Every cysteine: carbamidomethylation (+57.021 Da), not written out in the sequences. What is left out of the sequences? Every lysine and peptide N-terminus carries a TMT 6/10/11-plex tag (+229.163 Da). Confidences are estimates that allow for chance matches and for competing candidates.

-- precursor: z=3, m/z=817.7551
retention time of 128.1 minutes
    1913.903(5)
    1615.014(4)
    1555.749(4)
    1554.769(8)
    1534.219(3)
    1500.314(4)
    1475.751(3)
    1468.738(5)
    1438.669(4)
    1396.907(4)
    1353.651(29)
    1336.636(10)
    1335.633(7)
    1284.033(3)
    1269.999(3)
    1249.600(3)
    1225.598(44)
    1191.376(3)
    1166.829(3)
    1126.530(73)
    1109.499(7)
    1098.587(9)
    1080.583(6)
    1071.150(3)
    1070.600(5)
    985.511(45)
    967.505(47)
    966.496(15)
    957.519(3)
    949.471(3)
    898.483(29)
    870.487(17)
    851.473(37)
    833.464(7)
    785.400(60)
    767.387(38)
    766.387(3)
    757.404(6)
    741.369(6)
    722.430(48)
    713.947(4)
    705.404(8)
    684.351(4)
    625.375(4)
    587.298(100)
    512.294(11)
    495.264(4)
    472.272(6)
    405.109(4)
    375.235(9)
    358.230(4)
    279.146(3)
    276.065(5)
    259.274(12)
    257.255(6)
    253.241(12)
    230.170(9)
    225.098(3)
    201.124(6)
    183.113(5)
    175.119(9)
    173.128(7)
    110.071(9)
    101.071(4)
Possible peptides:
1. QNDPTLSLQVCDEPLHSIR (confidence 99%)
PTMs: only the fixed ones
Molecular formula: C101[13C]4H172N29[15N]O35S
Calculated mass: 2450.2427 Da
Intensity explained: 86%
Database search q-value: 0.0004
Protein's organism: Mytilus galloprovincialis
Observed mass: 2450.243 Da
Stretches of unproven order: S17-I18
Labelled peaks: y1 (175.12) | y3 (375.24) | y4 (512.29) | y5 (625.38) | y6 (722.43) | y7 (851.47) | y8 (966.50) | y9 (1126.53) | y10 (1225.60) | y11 (1353.65) | b1 (358.23) | b2 (472.27) | b3 (587.30) | b4 (684.35) | b5 (785.40) | b6 (898.48) | b7 (985.51) | y4-17 (495.26) | y6-17 (705.40) | y7-18 (833.46) | y8-17 (949.47) | y9-17 (1109.50) | y11-17 (1336.64) | b5-18 (767.39) | b7-18 (967.51) | b8-18 (1080.58) | b11-17 (1468.74) | a5 (757.40) | a6 (870.49) | a7 (957.52) | int. LS-28 (173.13) | int. LS-18 (183.11) | int. LS (201.12) | int. HS (225.10) | int. CD (276.07) | int. CDE (405.11) | immonium Q (101.07) | immonium H (110.07) | cleaved tag (230.17)

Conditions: Sampled organism(s): Mytilus galloprovincialis. The sample: run type: fraction series; material: gills; mixed conditions: control, solvent control (acetone) and TDCPP 10 µg/L at 7 and 28 days; extract: high pH reversed-phase peptide fraction; fraction: fraction 3. The protease used was trypsin. What were the spectra measured on? LTQ Orbitrap Elite.